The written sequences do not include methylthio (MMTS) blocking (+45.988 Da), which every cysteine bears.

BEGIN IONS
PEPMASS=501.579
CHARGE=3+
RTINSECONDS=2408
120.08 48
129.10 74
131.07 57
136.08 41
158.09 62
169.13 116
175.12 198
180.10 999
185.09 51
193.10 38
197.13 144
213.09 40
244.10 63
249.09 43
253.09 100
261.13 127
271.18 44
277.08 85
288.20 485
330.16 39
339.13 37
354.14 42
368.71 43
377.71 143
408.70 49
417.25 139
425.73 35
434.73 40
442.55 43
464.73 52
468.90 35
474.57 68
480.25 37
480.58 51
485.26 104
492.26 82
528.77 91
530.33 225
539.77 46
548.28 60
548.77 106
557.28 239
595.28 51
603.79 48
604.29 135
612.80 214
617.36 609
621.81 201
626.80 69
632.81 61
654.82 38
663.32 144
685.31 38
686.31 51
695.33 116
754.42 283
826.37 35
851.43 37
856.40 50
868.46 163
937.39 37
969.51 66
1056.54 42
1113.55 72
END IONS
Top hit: LM[Oxidation]EGSTNHSIELR, probability 0.99
Backbone bonds with an ion: 12 of 12
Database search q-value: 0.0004
Ion assignments:
158.09 → y1-NH3
175.12 → y1
197.13 → b2-CH4SO
249.09 → int(M[Oxidation]E-CO)
261.13 → b2
271.18 → y2-NH3
277.08 → int(M[Oxidation]E)
288.20 → y2
330.16 → int(SIE)
368.71 → y6-H2O^2
377.71 → y6^2
417.25 → y3
425.73 → y7-H2O^2
434.73 → y7^2
480.25 → precursor-CH4SO^3
480.58 → precursor-CH4SO^3 iso1
485.26 → y8^2
528.77 → y9^2
530.33 → y4
548.28 → y10-H2O^2
548.77 → y10-NH3^2
557.28 → y10^2
612.80 → y11-H2O^2
617.36 → y5
621.81 → y11^2
663.32 → y12-CH4SO^2
685.31 → b7-CH4SO
686.31 → y12-H2O^2
695.33 → y12^2
754.42 → y6
851.43 → y7-NH3
868.46 → y7
969.51 → y8
1056.54 → y9
1113.55 → y10

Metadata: Organism(s): Marchantia polymorpha. Protease used: trypsin. Mass spectrometer: Orbitrap Exploris 480. Fragmentation method: HCD.